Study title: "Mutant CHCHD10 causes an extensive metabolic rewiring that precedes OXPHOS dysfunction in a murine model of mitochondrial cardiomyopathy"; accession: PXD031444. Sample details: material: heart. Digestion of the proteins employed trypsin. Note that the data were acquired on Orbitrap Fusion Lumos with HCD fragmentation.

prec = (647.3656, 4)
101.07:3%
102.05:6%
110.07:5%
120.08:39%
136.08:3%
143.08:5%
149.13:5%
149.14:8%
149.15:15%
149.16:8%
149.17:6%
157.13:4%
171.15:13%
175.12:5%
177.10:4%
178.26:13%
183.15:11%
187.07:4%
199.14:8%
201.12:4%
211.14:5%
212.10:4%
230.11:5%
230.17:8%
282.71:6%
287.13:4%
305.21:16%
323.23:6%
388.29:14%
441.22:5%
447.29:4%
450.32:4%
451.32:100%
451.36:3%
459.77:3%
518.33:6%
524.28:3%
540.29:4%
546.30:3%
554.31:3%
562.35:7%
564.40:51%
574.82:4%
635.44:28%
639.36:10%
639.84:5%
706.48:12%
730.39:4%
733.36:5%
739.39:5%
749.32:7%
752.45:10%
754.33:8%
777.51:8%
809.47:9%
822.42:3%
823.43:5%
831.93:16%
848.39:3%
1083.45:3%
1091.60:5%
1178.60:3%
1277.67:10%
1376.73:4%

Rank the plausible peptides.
{"VVGFHVLGPNAGEVTQGFAAALK(+304.21)": "99%"}

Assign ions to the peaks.
| m/z | ion |
|---|---|
| 451.32 | y1 |
| 564.40 | y2 |
| 120.08 | immonium F |
| 635.44 | y3 |
| 305.21 | tag ion |
| 831.93 | b17²⁺ |
| 171.15 | a2 |
| 706.48 | y4 |
| 639.36 | b6 |
| 752.45 | b7 |
| 1277.67 | b13 |
| 809.47 | b8 |
| 199.14 | b2 |
| 777.51 | y5 |
| 282.71 | y2²⁺ |
| 102.05 | immonium E |
| 110.07 | immonium H |
| 823.43 | b17-NH3²⁺ |
| 1091.60 | b11 |
| 441.22 | int(VGFH) |
| 143.08 | int(AA) |
| 739.39 | b15²⁺ |
| 230.11 | int(TQ) |
| 201.12 | int(VT) |
| 287.13 | int(TQG) |
| 540.29 | b5 |
| 574.82 | b12²⁺ |
| 1376.73 | b14 |
| 187.07 | int(GE) |
| 212.10 | int(PN) |
| 730.39 | b15-H2O²⁺ |
| 546.30 | b11²⁺ |
| 101.07 | immonium Q |